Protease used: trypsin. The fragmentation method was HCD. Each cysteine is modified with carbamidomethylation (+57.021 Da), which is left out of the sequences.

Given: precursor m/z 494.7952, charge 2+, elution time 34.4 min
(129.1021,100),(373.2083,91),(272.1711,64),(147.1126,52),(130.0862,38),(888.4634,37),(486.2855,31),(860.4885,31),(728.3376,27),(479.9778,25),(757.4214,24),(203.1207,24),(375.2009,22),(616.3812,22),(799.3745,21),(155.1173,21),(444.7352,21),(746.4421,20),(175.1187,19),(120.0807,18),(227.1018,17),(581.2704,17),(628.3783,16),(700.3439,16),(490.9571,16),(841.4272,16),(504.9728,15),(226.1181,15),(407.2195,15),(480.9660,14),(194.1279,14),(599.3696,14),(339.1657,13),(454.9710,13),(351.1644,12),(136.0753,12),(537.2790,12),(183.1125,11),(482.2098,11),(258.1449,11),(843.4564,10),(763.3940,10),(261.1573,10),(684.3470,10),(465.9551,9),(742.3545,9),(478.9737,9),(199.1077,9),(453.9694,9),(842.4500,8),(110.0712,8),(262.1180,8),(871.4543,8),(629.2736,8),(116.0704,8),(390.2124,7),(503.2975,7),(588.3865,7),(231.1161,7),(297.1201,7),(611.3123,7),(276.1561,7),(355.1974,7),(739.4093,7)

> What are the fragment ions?
129.1021 = y1-H2O+; 373.2083 = y3+; 147.1126 = y1+; 130.0862 = y1-NH3+; 486.2855 = y4+; 860.4885 = y7+; 375.2009 = internal-NFL; 616.3812 = b5+; 746.4421 = y6+; 120.0807 = immonium F; 226.1181 = b2-NH3+; 599.3696 = y5+; 258.1449 = y2-H2O+; 843.4564 = y7-NH3+; 390.2124 = b3+; 503.2975 = b4+; 588.3865 = a5+; 276.1561 = y2+; 355.1974 = y3-H2O+

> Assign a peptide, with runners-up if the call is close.
KNFLLPQ[Deamidated]K
Certainty: confident

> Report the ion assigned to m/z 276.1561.
The m/z 276.1561 peak is y2+, meaning the last 2 residues (QK), charge 1+.

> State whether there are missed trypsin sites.
The enzyme failed to cut after K1, giving a count of 1.

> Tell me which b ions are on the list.
b3, b4 and b5.